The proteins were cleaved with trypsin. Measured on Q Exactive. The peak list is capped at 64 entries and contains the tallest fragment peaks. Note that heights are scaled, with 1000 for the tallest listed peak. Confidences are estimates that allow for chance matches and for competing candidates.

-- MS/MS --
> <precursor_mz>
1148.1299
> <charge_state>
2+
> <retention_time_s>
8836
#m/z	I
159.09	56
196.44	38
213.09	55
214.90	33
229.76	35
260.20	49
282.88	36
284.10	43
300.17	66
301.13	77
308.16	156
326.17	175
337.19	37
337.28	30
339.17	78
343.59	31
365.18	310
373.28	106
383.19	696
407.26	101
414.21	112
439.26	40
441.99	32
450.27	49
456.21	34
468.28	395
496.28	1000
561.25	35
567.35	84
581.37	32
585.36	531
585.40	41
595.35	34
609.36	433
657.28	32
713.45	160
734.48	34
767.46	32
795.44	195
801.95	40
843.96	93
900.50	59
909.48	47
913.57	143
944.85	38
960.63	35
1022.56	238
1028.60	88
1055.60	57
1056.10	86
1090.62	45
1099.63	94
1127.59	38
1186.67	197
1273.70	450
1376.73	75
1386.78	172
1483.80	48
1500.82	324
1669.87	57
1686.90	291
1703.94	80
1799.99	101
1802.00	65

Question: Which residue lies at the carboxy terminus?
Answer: Lysine, i.e. K.

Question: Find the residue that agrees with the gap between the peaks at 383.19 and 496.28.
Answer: Gap 113.09: leucine or isoleucine (L/I), residue mass 113.08.

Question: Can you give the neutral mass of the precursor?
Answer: Mass (neutral) 2294.245 Da, computed as (m/z − 1.00728) × 2.

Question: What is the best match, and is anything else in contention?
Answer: {"[-17.0265]-QLTGLLWNLSSADSLKPDLLK": 0.99}

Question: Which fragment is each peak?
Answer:
159.09: immonium W
213.09: internal-PD
260.20: y2
300.17: internal-LW
301.13: internal-WN
308.16: b3-H2O
326.17: b3
365.18: b4-H2O
373.28: y3
383.19: b4
414.21: internal-LWN
439.26: internal-PDLL
468.28: a5
496.28: b5
567.35: y5-H2O
581.37: a6
585.36: y5
609.36: b6
713.45: y6
795.44: b7
843.96: y15 2+
900.50: y16 2+
909.48: b8
913.57: y8
1022.56: b9
1028.60: y9
1099.63: y10
1186.67: y11
1273.70: y12
1386.78: y13
1483.80: y14-NH3
1500.82: y14
1669.87: y15-NH3
1686.90: y15
1799.99: y16